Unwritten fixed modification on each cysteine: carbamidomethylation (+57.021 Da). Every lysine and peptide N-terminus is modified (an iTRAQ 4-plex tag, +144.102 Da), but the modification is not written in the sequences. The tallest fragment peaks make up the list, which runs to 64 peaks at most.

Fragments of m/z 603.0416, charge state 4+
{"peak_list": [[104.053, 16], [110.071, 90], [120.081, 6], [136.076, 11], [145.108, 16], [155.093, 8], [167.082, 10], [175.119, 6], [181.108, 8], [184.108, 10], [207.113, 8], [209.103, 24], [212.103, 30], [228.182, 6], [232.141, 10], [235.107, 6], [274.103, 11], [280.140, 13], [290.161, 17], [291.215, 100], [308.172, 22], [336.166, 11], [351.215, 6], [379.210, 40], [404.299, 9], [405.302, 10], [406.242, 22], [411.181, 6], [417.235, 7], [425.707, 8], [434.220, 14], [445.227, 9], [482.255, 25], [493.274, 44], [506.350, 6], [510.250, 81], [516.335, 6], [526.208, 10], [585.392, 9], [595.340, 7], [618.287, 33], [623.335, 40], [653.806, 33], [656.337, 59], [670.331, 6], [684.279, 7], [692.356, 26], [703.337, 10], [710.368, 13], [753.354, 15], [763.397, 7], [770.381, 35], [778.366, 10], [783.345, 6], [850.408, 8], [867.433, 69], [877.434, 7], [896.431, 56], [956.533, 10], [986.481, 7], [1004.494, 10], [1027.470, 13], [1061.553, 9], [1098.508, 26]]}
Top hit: SFMISADMAHAVHPNYSDK
Conf.: 0.99
Mods: only the fixed ones | Explained intensity: 85% | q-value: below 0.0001 | Residues the ladder does not order: A6-D7
Fragment annotation: y1 (291.22), H immonium (110.07), b3 (510.25), y6 (867.43), y4 (656.34), b7 (896.43), y3 (493.27), b4 (623.34), b2 (379.21), y5 (770.38), b11++ (653.81), b10++ (618.29), int. PN (212.10), b9 (1098.51), b5-H2O (692.36), a3 (482.26), int. AH (209.10), y2 (406.24), int. HAV (308.17), intact tag (145.11), M immonium (104.05), y5-NH3 (753.35), y6++ (434.22), b5 (710.37), b8 (1027.47), int. AHA (280.14), int. SAD (274.10), Y immonium (136.08), b12++ (703.34), b1 (232.14), y7 (1004.49), int. PN-CO (184.11), y14++ (850.41), y6-NH3++ (425.71), int. AH-CO (181.11), b6-H2O (763.40), a4 (595.34), y7-H2O (986.48), int. MAHA (411.18), a2 (351.22), F immonium (120.08)

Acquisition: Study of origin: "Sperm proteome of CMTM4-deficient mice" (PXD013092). This one is from Mus musculus. The sample: material: sperm; itraq mix: Cmtm4 knockout and wild type. Proteins were cut into peptides with trypsin. The spectra were recorded on Q Exactive.